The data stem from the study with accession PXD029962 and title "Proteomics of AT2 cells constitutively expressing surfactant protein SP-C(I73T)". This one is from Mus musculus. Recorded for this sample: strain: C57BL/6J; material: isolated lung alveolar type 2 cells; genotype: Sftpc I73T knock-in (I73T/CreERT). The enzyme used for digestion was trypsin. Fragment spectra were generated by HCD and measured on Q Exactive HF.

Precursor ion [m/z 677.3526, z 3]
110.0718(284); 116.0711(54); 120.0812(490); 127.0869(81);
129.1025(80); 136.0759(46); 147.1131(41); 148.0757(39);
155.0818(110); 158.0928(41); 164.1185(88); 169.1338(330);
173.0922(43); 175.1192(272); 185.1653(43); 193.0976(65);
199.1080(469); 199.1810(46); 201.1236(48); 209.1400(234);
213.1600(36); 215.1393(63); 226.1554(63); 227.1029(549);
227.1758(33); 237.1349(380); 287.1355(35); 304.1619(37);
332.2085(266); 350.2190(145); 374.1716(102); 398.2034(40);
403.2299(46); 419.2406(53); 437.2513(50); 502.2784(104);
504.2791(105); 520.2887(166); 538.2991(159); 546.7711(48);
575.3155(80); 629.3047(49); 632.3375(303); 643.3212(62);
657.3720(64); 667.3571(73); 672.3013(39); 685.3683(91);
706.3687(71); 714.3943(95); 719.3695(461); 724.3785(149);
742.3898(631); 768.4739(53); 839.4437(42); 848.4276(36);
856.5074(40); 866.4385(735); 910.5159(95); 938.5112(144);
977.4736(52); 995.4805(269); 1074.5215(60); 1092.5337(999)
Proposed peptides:
1. HVLSTFGPVPEFSGATVER [0.99]
PTMs: none
Matched intensity: 86%
Backbone bonds with an ion: 17 of 18
Ions assigned: 1092.53 is y10, 866.44 is y8, 742.39 is b7, 227.10 is int. PE, 120.08 is imm(F), 199.11 is int. PE-CO, 719.37 is y7, 237.13 is b2, 632.34 is y6, 110.07 is imm(H), 175.12 is y1, 995.48 is y9, 332.21 is b3-H2O, 209.14 is a2, 520.29 is b5-H2O, 538.30 is b5, 724.38 is b7-H2O, 350.22 is b3, 938.51 is b9, 155.08 is int. GP, 504.28 is y4, 374.17 is int. PEF, 714.39 is a7, 910.52 is a9, 685.37 is b6, 127.09 is int. GP-CO, 575.32 is y5, 667.36 is b6-H2O, 657.37 is a6, 1074.52 is y10-H2O, 419.24 is b4-H2O, 977.47 is y9-H2O, 437.25 is b4, 546.77 is y10^2, 201.12 is int. LS, 403.23 is y3, 185.17 is int. VL-CO, 173.09 is int. AT, 839.44 is b8, 158.09 is y1-NH3, 304.16 is y2, 213.16 is int. VL, 848.43 is y8-H2O, 287.14 is y2-NH3